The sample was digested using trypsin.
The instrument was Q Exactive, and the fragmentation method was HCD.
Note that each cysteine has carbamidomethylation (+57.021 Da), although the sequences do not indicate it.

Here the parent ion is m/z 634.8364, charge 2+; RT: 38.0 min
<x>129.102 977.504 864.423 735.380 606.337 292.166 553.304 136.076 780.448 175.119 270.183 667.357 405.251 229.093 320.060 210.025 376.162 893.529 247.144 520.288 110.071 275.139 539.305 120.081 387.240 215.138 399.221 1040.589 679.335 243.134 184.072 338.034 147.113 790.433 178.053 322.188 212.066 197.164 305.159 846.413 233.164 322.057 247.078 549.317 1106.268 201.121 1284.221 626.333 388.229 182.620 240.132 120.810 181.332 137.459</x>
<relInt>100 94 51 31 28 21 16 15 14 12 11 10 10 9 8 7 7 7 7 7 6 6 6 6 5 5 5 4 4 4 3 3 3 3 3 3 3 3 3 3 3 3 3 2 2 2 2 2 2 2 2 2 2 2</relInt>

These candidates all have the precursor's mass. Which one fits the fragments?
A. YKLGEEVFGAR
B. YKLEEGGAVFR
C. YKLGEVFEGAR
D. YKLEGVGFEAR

B; YKLEEGGAVFR. The number of matched b and y ions is 7 for A, 10 for B, 6 for C and 7 for D.

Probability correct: 99%
Explained peaks:
- 175.119: y1
- 322.188: y2
- 549.317: y5
- 606.337: y6
- 735.380: y7
- 864.423: y8
- 977.504: y9
- 553.304: y10 2+
- 292.166: b2
- 405.251: b3
- 305.159: y2-NH3
- 846.413: y8-H2O
- 275.139: b2-NH3
- 387.240: b3-H2O
- 215.138: internal LE-CO
- 243.134: internal LE
- 247.144: internal VF
- 120.081: immonium F
- 136.076: immonium Y